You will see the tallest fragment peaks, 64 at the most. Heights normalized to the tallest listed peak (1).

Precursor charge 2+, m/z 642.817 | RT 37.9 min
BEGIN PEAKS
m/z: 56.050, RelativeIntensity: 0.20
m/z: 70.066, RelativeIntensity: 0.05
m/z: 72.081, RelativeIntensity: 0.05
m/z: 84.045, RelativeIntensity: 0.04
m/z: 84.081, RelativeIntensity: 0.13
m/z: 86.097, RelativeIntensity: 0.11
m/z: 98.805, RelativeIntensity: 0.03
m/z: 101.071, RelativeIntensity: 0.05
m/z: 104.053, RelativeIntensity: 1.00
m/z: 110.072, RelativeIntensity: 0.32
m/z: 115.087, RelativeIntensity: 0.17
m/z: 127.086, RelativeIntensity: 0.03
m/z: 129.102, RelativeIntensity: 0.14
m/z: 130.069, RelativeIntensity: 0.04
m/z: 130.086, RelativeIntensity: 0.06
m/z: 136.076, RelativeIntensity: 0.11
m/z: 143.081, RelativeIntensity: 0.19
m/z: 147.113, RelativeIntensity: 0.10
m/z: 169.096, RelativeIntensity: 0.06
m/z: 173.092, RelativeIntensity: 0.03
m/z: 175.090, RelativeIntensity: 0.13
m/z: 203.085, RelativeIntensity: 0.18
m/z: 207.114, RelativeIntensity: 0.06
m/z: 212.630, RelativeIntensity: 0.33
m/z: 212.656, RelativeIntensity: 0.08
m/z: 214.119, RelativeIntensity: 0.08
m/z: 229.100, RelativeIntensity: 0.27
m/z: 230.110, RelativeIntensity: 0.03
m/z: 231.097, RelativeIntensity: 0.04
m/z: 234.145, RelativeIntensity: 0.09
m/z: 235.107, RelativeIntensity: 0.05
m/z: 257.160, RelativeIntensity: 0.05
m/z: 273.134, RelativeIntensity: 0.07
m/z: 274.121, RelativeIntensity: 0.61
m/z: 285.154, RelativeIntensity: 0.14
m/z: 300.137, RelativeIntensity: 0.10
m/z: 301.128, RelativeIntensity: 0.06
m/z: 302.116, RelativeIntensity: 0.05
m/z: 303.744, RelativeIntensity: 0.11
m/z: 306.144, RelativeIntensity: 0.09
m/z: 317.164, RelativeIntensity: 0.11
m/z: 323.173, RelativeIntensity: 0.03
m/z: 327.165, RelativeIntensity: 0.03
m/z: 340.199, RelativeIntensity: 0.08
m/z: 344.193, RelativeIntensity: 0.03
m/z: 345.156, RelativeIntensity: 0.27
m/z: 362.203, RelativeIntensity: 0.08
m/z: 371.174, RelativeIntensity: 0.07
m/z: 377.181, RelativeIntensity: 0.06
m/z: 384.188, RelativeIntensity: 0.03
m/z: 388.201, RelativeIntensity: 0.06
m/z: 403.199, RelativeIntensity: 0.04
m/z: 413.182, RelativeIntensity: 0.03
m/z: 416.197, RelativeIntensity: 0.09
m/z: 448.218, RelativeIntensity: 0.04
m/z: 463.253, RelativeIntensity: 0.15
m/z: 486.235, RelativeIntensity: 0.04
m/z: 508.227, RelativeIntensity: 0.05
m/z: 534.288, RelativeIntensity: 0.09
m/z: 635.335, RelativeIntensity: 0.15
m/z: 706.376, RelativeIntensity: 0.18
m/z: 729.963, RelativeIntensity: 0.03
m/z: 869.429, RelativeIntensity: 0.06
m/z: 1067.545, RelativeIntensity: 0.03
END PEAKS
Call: AAMAAYATATQSK
Reliability: 0.99
Chemical formula: C54H89N15O19S
Intensity explained: 62%
Bond coverage: 11 of 12
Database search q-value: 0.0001
From protein: Gram-positive cocci surface proteins LPxTG domain-containing protein (R53137_KAKDMLNK_01483, A0ABM9N162)
Taxon: Fructobacillus tropaeoli
Neutral mass: 1283.619 Da
Interpreted peaks: [(147.113, "y1"), (234.145, "y2"), (362.203, "y3"), (463.253, "y4"), (534.288, "y5"), (635.335, "y6"), (706.376, "y7"), (869.429, "y8"), (143.081, "b2"), (274.121, "b3"), (345.156, "b4"), (416.197, "b5"), (129.102, "y1-H2O"), (130.086, "y1-NH3"), (344.193, "y3-H2O"), (115.087, "a2"), (317.164, "a4"), (388.201, "a5"), (173.092, "AT internal"), (175.090, "AM-CO internal"), (203.085, "AM internal"), (207.114, "AY-CO internal"), (235.107, "AY internal"), (306.144, "AAY internal"), (377.181, "AAYA internal"), (84.045, "imm. Q-NH3"), (84.081, "imm. K-NH3"), (101.071, "imm. Q"), (104.053, "imm. M"), (136.076, "imm. Y")]

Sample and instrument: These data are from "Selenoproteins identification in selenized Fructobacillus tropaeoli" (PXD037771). Taxonomy: Fructobacillus tropaeoli. The sample: strain: CRL 2034; material: cell-free extract; medium: MRSf; time: 24 h growth; extract: size-exclusion chromatography selenium peak fraction, trypsin digest. Cleaved with trypsin. The measurements used Q Exactive HF as the mass spectrometer and HCD for fragmentation.